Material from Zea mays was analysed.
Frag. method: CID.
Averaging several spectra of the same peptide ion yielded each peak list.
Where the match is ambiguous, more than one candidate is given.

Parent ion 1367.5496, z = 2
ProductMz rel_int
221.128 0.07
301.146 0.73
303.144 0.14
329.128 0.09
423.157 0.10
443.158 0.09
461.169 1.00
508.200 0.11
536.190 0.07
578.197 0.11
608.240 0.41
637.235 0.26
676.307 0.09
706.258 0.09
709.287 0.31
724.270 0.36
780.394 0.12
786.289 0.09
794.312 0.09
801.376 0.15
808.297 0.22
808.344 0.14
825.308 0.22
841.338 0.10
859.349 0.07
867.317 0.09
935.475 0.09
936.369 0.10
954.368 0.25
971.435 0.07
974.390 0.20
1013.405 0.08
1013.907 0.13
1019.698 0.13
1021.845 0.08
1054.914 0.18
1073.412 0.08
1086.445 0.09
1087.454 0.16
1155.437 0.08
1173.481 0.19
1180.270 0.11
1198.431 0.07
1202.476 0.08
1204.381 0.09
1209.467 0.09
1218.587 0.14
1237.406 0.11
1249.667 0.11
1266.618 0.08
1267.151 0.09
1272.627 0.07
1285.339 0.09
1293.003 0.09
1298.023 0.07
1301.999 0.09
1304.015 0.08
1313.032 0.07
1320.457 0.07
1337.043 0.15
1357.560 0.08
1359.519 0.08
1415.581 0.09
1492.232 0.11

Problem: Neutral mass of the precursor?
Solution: Neutral mass: 2733.085 Da; formula: (m/z − 1.00728) × 2.

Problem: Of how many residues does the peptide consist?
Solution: Its length is 25 residues.

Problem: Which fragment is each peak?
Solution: y3 at 301.146, y4 at 461.169, y5 at 608.240, y6 at 709.287, y7 at 808.344, y9 at 1086.445, y10 at 1173.481, y12 at 1357.560, b5 at 536.190, b6 at 637.235, b7 at 724.270, b8 at 825.308, b10 at 1073.412, b12 at 1320.457, y4-H2O at 443.158, y10-H2O at 1155.437, b7-H2O at 706.258, b9-H2O at 954.368, b13-H2O at 1359.519, a5 at 508.200, internal C(cam)PA at 329.128

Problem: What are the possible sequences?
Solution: AYDDATSTFTC(cam)SGPSSYDVTFC(cam)PAN
Certainty: 0.99
Other possibilities: none

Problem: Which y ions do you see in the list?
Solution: y3, y4, y5, y6, y7, y9, y10 and y12.